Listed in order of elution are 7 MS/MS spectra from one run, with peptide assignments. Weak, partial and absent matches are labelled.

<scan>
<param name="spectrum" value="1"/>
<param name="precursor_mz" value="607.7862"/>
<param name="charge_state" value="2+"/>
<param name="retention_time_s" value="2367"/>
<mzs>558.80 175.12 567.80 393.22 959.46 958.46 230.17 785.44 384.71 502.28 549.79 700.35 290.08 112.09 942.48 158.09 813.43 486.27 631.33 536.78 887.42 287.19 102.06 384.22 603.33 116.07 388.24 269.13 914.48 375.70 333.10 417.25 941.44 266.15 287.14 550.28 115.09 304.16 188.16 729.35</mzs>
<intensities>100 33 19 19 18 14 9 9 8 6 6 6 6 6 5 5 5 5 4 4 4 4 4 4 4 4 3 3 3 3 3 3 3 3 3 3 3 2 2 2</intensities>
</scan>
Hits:
1. (tmt)-GTNES(ph)LER - 99%
Error: +2.9 ppm | Bond coverage: 7 of 7 | Order taken from the database: none
Explained peaks:
- 102.06: imm(E)
- 112.09: imm(R-NH3)
- 158.09: y1-NH3
- 175.12: y1
- 230.17: whole tag
- 287.14: y2-NH3
- 287.19: b1
- 304.16: y2
- 388.24: b2
- 417.25: y3
- 486.27: y4-H3PO4
- 502.28: b3
- 558.80: precursor-H3PO4(2+)
- 603.33: a4
- 631.33: b4
- 700.35: b5-H3PO4
- 729.35: y6-H3PO4
- 813.43: b6-H3PO4
- 942.48: b7-H3PO4

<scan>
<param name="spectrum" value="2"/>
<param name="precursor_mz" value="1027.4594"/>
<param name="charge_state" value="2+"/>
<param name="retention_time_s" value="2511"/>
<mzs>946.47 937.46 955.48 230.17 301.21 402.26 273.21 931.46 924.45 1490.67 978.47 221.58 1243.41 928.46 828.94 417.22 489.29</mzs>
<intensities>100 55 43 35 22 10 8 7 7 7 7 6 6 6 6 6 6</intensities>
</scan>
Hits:
1. (tmt)-ATSSSSSSSGVGM(ox)S(ph)VGQGR - 30%
2. (tmt)-ATSSSSSSS(ph)GVGM(ox)SVGQGR - 25%
3. (tmt)-ATSS(ph)SSSSSGVGM(ox)SVGQGR - 10%
4. (tmt)-ATSSS(ph)SSSSGVGM(ox)SVGQGR - 5%
Positional isomers that this scan does not fully resolve.
Explained peaks (first sequence):
- 230.17: whole tag
- 273.21: a1
- 301.21: b1
- 402.26: b2
- 417.22: y4
- 489.29: b3
- 924.45: b8
- 978.47: precursor-H3PO4(2+)

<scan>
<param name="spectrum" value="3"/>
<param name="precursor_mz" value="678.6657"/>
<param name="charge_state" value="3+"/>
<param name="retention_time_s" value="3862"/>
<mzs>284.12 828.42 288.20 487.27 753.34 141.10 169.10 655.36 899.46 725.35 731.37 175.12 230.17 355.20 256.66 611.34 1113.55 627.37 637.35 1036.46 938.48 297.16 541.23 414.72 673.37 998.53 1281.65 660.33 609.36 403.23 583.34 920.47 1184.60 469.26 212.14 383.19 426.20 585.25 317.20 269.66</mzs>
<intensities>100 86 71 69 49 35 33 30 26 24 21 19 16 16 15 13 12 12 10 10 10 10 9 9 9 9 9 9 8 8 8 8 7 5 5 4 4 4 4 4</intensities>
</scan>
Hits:
1. (tmt)-STS(ph)PAPADVAPAQEDLR - 75%
2. (tmt)-ST(ph)SPAPADVAPAQEDLR - 25%
Positional isomers that this scan does not fully resolve.
Explained peaks (first sequence):
- 141.10: PA-CO internal
- 169.10: PA internal
- 175.12: y1
- 230.17: whole tag
- 284.12: PAD internal
- 288.20: y2
- 297.16: PAQ internal
- 317.20: b1
- 383.19: PADV internal
- 403.23: y3
- 414.72: y7(2+)
- 426.20: PAQE internal
- 487.27: b3-H3PO4
- 541.23: PAQED internal
- 585.25: b3
- 655.36: b5-H3PO4
- 660.33: y5
- 725.35: a5
- 731.37: y6
- 753.34: b5
- 828.42: y7
- 899.46: y8
- 938.48: b8-H3PO4
- 998.53: y9
- 1036.46: b8
- 1113.55: y10
- 1184.60: y11
- 1281.65: y12

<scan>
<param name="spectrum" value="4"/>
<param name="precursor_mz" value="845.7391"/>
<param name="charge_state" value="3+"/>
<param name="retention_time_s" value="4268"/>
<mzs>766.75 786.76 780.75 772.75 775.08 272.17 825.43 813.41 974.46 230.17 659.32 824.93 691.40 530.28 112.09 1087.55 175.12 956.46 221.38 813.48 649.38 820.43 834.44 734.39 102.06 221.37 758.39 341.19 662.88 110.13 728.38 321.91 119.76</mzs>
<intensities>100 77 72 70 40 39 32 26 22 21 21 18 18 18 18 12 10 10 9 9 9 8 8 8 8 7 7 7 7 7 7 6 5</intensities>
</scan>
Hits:
1. (tmt)-GAGDEVSELPAPARS(ph)PPRS(ph)PR - 90%
Error: +2.8 ppm | Bond coverage: 7 of 20 | Order taken from the database: G1-D4, S7-E8, P10-S19
Explained peaks:
- 102.06: imm(E)
- 112.09: imm(R-NH3)
- 175.12: y1
- 230.17: whole tag
- 272.17: y2
- 341.19: y3-H3PO4
- 530.28: b4
- 659.32: b5
- 691.40: y6-H3PO4
- 758.39: b6
- 824.93: b15-H3PO4(2+)
- 825.43: b15-H3PO4(2+) 13C
- 956.46: b8-H2O
- 974.46: b8
- 1087.55: b9

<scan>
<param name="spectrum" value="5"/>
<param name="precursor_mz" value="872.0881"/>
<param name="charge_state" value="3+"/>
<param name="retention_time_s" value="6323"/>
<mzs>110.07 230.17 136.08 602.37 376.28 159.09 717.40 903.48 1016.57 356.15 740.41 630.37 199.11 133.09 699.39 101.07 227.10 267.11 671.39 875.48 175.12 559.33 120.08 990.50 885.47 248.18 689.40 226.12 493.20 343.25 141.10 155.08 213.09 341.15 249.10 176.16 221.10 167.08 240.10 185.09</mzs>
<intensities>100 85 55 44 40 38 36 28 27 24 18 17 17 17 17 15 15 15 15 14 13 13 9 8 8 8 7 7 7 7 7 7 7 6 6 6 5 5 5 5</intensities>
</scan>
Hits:
1. (tmt)-ISEASWLPEEHYS(ph)SSPEK(tmt) - 35%
2. (tmt)-ISEASWLPEEHYSS(ph)SPEK(tmt) - 25%
3. (tmt)-ISEASWLPEEHY(ph)SSSPEK(tmt) - 20%
4. (tmt)-ISEASWLPEEHYSSS(ph)PEK(tmt) - 15%
Positional isomers that this scan does not fully resolve.
Explained peaks (first sequence):
- 110.07: imm(H)
- 136.08: imm(Y)
- 159.09: imm(W)
- 167.08: SP-H2O internal
- 185.09: SP internal
- 199.11: PE-CO internal
- 227.10: PE internal
- 230.17: whole tag
- 249.10: EH-H2O internal
- 267.11: EH internal
- 343.25: b1
- 356.15: PEE internal
- 376.28: y1
- 493.20: PEEH internal
- 559.33: b3
- 602.37: y3
- 630.37: b4
- 671.39: y4-H2O
- 689.40: y4
- 699.39: b5-H2O
- 717.40: b5
- 875.48: a6
- 885.47: b6-H2O
- 903.48: b6
- 1016.57: b7

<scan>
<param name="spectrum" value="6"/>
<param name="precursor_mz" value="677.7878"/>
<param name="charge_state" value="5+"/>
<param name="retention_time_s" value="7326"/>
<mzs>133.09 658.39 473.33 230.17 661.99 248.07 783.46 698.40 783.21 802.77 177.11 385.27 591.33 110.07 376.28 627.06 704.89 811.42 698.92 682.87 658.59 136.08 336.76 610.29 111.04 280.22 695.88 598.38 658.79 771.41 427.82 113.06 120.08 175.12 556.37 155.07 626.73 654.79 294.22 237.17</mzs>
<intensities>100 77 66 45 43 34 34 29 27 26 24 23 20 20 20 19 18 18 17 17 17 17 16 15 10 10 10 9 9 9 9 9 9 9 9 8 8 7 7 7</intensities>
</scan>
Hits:
1. (tmt)-K(tmt)LS(ph)LPTDLK(tmt)PDLDVK(tmt)DNSFSR - 85%
Error: +4.4 ppm | Bond coverage: 5 of 20 | Order taken from the database: L2-K9, P10-D13, V14-D16, N17-S20
Explained peaks:
- 120.08: imm(F)
- 175.12: y1
- 230.17: whole tag
- 294.22: b1(2+)
- 385.27: b3-H3PO4(2+)
- 591.33: y8(2+)
- 598.38: b7-H3PO4(2+)
- 610.29: y5
- 811.42: y12(2+)

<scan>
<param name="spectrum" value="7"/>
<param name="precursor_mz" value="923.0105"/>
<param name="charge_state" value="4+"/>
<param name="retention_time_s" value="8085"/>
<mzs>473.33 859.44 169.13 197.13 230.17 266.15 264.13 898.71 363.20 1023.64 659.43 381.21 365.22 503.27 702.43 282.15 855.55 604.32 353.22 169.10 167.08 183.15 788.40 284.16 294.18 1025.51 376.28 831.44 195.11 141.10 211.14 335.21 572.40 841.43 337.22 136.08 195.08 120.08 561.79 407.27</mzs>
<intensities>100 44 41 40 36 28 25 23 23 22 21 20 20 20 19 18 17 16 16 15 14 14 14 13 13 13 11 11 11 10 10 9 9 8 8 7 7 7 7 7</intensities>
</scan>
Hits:
1. (tmt)-SADTPSAPS(ph)PPPTPAPVPVPLPPSVPAPVSVPK(tmt) - 85%
Error: +5.3 ppm | Bond coverage: 11 of 32 | Order taken from the database: S1-D3, P5-S6, P8-L21, P22-V25, P26-A27, P28-V29
Explained peaks:
- 141.10: AP-CO internal
- 169.10: AP internal
- 169.13: PV-CO internal
- 183.15: PL-CO internal
- 195.11: PP internal
- 197.13: PV internal
- 211.14: PL internal
- 230.17: whole tag
- 264.13: PPS-H2O internal
- 266.15: PAP internal
- 282.15: PPS internal
- 284.16: PSV internal
- 294.18: PVP internal
- 365.22: PAPV internal
- 376.28: y1
- 381.21: PPSV internal
- 407.27: PVPL internal
- 473.33: y2
- 503.27: b3
- 572.40: y3
- 604.32: b4
- 659.43: y4
- 702.43: y12(2+)
- 788.40: b6
- 831.44: a7
- 841.43: b7-H2O
- 855.55: y6
- 859.44: b7
- 1023.64: y8
- 1025.51: b9-H3PO4

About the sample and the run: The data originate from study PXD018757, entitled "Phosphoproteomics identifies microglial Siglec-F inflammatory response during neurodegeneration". The sample originates from Mus musculus. Sample details: method: TMT labelled, phosphopeptide enrichment, LC-MS/MS. The protease used was trypsin. The method of fragmentation was HCD.